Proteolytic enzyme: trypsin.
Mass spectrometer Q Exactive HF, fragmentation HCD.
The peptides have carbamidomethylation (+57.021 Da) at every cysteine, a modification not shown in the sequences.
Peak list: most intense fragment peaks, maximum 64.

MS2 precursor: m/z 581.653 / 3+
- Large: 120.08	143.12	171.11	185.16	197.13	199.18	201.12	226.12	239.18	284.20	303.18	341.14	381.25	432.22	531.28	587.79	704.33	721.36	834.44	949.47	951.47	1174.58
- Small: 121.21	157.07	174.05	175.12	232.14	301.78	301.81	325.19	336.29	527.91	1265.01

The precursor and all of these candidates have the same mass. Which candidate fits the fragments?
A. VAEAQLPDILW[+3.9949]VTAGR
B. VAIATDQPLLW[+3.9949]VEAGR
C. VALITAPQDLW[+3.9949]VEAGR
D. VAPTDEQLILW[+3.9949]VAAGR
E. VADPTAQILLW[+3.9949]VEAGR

VALITAPQDLW[+3.9949]VEAGR, choice C.

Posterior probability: 90%
Peak assignments: 175.12 -> y1 +R, 232.14 -> y2 +G, 303.18 -> y3 +A, 432.22 -> y4 +E, 531.28 -> y5 +V, 721.36 -> y6 +W[+3.9949], 834.44 -> y7 +L, 949.47 -> y8 +D, 1174.58 -> y10 +PQ, 587.79 -> y10++, 171.11 -> b2 +VA, 284.20 -> b3 +L, 704.33 -> y6-NH3, 143.12 -> a2, 226.12 -> internal-PQ, 341.14 -> internal-PQD